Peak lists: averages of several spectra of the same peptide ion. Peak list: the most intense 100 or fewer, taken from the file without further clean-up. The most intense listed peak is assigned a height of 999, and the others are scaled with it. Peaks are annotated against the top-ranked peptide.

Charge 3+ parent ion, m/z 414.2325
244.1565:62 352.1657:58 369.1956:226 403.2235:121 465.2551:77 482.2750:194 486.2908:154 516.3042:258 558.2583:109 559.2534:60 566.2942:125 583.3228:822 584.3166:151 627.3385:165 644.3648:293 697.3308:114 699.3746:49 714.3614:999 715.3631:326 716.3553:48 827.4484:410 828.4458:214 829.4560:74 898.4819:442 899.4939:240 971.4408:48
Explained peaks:
714.36 → y6
583.32 → y5
898.48 → y8
827.45 → y7
715.36 → y6 isotope
899.49 → y8 isotope
369.20 → y3
828.45 → y7 isotope
482.28 → y4
584.32 → y5 isotope
566.29 → y5-NH3
697.33 → y6-NH3
465.26 → y4-NH3
829.46 → y7 2nd isotope
352.17 → y3-NH3
716.36 → y6 2nd isotope
Best hit: SAALAIMTLHGR (confidence 0.99)
Mods: none; Theoretical neutral mass: 1239.6758 Da; Matched intensity: 77%; Order taken from the database: S1-L4, H10-R12

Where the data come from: Sampled organism(s): Zea mays. Method used for fragmentation: CID.